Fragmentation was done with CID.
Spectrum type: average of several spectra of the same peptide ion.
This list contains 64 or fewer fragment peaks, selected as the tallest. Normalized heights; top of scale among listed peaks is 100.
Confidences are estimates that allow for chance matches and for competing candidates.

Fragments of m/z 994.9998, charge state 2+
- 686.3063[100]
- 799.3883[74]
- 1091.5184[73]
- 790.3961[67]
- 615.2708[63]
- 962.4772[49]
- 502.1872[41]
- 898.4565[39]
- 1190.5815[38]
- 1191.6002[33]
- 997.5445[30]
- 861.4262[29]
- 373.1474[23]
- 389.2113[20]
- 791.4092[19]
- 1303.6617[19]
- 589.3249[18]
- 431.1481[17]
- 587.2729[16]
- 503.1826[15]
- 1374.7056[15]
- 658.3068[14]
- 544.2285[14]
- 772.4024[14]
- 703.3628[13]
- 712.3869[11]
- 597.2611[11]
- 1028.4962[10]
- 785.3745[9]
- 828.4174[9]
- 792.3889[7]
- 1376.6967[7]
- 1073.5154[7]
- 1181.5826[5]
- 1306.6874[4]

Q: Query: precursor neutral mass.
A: 1987.985 Da, the result of (m/z minus 1.00728) times 2.

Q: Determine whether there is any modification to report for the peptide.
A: None to report.

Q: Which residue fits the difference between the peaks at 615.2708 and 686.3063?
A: The distance between the peaks is 71.0355, which fits the residue mass of alanine (A), 71.0371.

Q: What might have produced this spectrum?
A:
1. ADWELALVETASNLSNQK: 99%

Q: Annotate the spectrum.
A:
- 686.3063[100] [b6]
- 799.3883[74] [b7]
- 1091.5184[73] [y10]
- 790.3961[67] [y7]
- 615.2708[63] [b5]
- 962.4772[49] [y9]
- 502.1872[41] [b4]
- 898.4565[39] [b8]
- 1190.5815[38] [y11]
- 1191.6002[33] [y11 iso1]
- 997.5445[30] [unknown]
- 861.4262[29] [y8]
- 373.1474[23] [b3]
- 389.2113[20] [y3]
- 791.4092[19] [y7 iso1]
- 1303.6617[19] [y12]
- 589.3249[18] [y5]
- 431.1481[17] [internal DWE]
- 587.2729[16] [a5]
- 503.1826[15] [b4 iso1]
- 1374.7056[15] [y13]
- 658.3068[14] [a6]
- 544.2285[14] [internal DWEL]
- 772.4024[14] [unknown]
- 703.3628[13] [y6]
- 712.3869[11] [unknown]
- 597.2611[11] [b5-18]
- 1028.4962[10] [unknown]
- 785.3745[9] [unknown]
- 828.4174[9] [unknown]
- 792.3889[7] [unknown]
- 1376.6967[7] [unknown]
- 1073.5154[7] [y10-18]
- 1181.5826[5] [unknown]
- 1306.6874[4] [unknown]